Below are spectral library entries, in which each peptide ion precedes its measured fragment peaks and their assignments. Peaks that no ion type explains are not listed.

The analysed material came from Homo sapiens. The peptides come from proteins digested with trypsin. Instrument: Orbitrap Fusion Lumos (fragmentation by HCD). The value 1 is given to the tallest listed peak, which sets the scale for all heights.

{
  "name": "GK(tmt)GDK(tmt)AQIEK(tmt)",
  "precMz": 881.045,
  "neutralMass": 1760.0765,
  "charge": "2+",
  "Mz": [230.170,376.278,415.285,505.326,572.346,587.335,587.883,1174.752],
  "relInt": [1.00,0.51,0.25,0.23,0.27,0.53,0.55,0.60],
  "ann": ["whole tag","y_1","b_2","y_2","b_7^2","b_4","y_6^2","y_6"]
}
Confidence in the match: 99%

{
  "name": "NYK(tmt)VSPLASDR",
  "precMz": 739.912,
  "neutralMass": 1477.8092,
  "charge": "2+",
  "Mz": [158.092,175.119,230.170,601.362,635.368,682.897,730.906,731.399,734.446,745.387,821.470,844.460,1304.683],
  "relInt": [0.19,1.00,0.98,0.21,0.52,0.29,0.25,0.43,0.33,0.24,0.36,0.29,0.50],
  "ann": ["y_1-17","y_1","whole tag","y_9^2","b_3","y_10^2","p-18^2","p-17^2","b_4","y_7","b_5","y_8","b_10"]
}
Confidence in the match: 99%

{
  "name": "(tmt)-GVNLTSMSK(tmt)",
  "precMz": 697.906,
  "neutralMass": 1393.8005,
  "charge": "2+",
  "Mz": [230.170,259.195,287.191,341.198,358.264,376.275,386.260,463.308,472.311,500.303,585.392,594.348,613.387,681.382,688.901,714.436,782.430,783.453,801.465,895.511,932.514,991.543,1009.556,1019.543,1108.615],
  "relInt": [1.00,0.05,0.22,0.05,0.24,0.28,0.25,0.21,0.05,0.38,0.20,0.16,0.26,0.35,0.27,0.21,0.36,0.05,0.17,0.17,0.12,0.05,0.32,0.11,0.09],
  "ann": ["whole tag","a_1","b_1","y_4^2","a_2","y_1","b_2","y_2","a_3","b_3","a_4","y_3","b_4","y_4","p-18^2","b_5","y_5","b_6-18","b_6","y_6","b_7","y_7-18","y_7","b_8","y_8"]
}
Confidence in the match: 99%

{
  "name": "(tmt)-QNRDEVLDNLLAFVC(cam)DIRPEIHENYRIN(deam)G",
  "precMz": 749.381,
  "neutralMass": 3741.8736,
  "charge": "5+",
  "Mz": [110.070,120.080,136.075,191.117,219.111,230.169,343.160,372.203,436.722,486.259,496.289,502.231,537.947,538.280,542.800,558.771,600.314,623.314,648.824,657.335,705.363,713.877,737.357,770.419,797.423,805.938,855.414,863.928,866.401,876.454,876.787,879.470,879.971,943.944,944.444,954.489,971.517,985.460,993.481,1003.470,1067.016,1102.532,1103.032,1116.538,1159.072,1159.574,1313.667,1314.667,1342.643],
  "relInt": [0.09,0.24,0.05,0.02,0.02,0.05,0.02,0.02,0.04,0.05,0.02,0.04,0.03,0.03,0.06,0.03,0.42,0.03,0.05,1.00,0.02,0.58,0.08,0.23,0.02,0.25,0.04,0.04,0.12,0.06,0.11,0.04,0.06,0.15,0.22,0.02,0.02,0.02,0.13,0.03,0.17,0.15,0.28,0.02,0.04,0.09,0.03,0.04,0.04],
  "ann": ["immonium H","immonium F","immonium Y","internal AF-28","internal AF","whole tag","internal LDN","b_4^2","b_5^2","b_6^2","internal IRPE","y_8^2","y_13^3","y_13^3 M+1","b_7^2","y_9^2","b_8^2","y_5","b_9-17^2","b_9^2","b_10-17^2","b_10^2","y_6","b_11^2","b_12-17^2","b_12^2","b_5-17","y_14^2","y_7","b_20^3","b_20^3 M+1","b_13^2","b_13^2 M+1","y_15^2","y_15^2 M+1","b_6-17","b_6","y_8-18","y_16^2","y_8","y_17^2","y_18^2","y_18^2 M+1","y_9","y_19^2","y_19^2 M+1","b_9","b_9 M+1","y_11"]
}
Confidence in the match: 90%